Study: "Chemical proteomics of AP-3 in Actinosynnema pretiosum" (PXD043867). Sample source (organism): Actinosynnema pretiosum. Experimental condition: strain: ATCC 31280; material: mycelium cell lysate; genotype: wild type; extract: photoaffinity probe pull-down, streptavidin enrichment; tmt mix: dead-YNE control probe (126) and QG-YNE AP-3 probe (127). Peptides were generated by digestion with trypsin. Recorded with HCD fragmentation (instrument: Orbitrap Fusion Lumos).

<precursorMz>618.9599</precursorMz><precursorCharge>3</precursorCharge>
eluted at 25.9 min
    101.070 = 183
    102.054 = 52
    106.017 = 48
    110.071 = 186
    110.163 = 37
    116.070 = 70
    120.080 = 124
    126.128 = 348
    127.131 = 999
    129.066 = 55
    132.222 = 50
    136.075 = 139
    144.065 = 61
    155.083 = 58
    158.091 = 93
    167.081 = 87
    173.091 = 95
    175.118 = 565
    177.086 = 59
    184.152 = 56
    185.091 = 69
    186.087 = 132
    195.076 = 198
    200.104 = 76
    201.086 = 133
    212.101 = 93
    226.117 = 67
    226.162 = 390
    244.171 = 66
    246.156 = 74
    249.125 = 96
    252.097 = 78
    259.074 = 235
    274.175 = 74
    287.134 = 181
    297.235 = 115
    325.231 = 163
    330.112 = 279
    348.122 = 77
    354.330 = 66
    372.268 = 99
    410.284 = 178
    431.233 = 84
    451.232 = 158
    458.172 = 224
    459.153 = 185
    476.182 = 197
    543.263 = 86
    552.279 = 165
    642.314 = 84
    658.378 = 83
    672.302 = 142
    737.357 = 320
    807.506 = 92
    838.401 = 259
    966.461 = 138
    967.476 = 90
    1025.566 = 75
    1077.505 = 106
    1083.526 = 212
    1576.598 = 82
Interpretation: QM[Oxidation]AEITAQQTGQTFER
Confidence in the match: very likely, 90%
Modifications: oxidation on M2
Formula: C76H123N23O29S
Precursor mass error: +0.1 ppm
Backbone bonds with an ion: 7 of 15
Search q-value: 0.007
Taxon: Actinosynnema pretiosum
Explained peaks: 175.12 [y1+], 737.36 [y6+], 330.11 [b3-NH3+], 838.40 [y7+], 259.07 [b2-NH3+], 458.17 [b4-H2O+], 476.18 [b4+], 459.15 [b4-NH3+], 101.07 [a1+], 287.13 [y2-NH3+], 552.28 [y4+], 451.23 [y3+], 672.30 [b6-H2O+], 966.46 [y8+], 120.08 [F immonium], 1077.51 [y9-NH3+], 212.10 [b2-CH4SO+], 158.09 [y1-NH3+], 348.12 [int(M[Oxidation]AE)], 226.12 [y3++], 102.05 [E immonium]